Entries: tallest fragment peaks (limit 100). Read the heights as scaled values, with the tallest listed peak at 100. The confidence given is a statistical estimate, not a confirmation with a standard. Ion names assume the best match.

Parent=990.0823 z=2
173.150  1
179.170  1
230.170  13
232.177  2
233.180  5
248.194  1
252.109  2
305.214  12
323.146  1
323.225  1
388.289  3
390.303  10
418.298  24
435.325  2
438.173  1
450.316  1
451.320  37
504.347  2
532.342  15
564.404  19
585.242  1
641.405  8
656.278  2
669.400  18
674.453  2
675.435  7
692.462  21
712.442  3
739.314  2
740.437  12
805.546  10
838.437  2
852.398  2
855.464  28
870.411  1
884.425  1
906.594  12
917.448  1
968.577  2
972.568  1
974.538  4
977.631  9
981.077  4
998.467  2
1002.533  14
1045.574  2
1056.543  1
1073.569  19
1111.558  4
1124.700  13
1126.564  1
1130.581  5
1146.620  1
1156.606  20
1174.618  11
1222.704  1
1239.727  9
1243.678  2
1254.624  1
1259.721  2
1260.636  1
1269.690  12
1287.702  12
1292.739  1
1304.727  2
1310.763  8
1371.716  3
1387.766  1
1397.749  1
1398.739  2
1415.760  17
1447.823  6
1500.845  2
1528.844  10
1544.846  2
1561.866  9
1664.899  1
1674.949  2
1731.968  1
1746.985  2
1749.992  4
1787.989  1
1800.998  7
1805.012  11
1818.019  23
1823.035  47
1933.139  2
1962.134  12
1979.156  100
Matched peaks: 451.32 y1 +K(tmtpro), 564.40 y2 +I, 692.46 y3 +Q, 805.55 y4 +I, 906.59 y5 +T, 977.63 y6 +A, 1124.70 y7 +F, 1239.73 y8 +D, 1310.76 y9 +A, 1447.82 y10 +H, 1561.87 y11 +N, 418.30 b1 +(tmtpro)-I, 532.34 b2 +N, 669.40 b3 +H, 740.44 b4 +A, 855.46 b5 +D, 1002.53 b6 +F, 1073.57 b7 +A, 1174.62 b8 +T, 1287.70 b9 +I, 1415.76 b10 +Q, 1528.84 b11 +I, 674.45 y3-H2O, 675.44 y3-NH3, 1222.70 y8-NH3, 1544.85 y11-NH3, 838.44 b5-NH3, 1056.54 b7-NH3, 1156.61 b8-H2O, 1269.69 b9-H2O, 1397.75 b10-H2O, 1398.74 b10-NH3, 390.30 a1, 504.35 a2, 641.41 a3, 712.44 a4, 974.54 a6, 1045.57 a7, 1146.62 a8, 1387.77 a10, 1500.85 a11, 981.08 parent-H2O^2+, 1979.16 parent, 252.11 int NH, 323.15 int NHA, 438.17 int NHAD, 305.21 whole tag
Sequences that fit:
- (tmtpro)-INHADFATIQIK(tmtpro) [99%]
Intensity explained: 75%; Protein match: Laminin subunit alpha-2 (LAMA2, A0A9F5ICV6); Protein's organism: Python bivittatus; Residues whose order the peaks leave open: none

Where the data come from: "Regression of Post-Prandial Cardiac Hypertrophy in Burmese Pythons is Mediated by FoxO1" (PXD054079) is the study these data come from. Biological source: Python bivittatus. Enzymatic digestion was performed using trypsin. Instrument used: Q Exactive HF-X. Where isotope peaks gave a fragment's charge, it was converted to its singly charged m/z.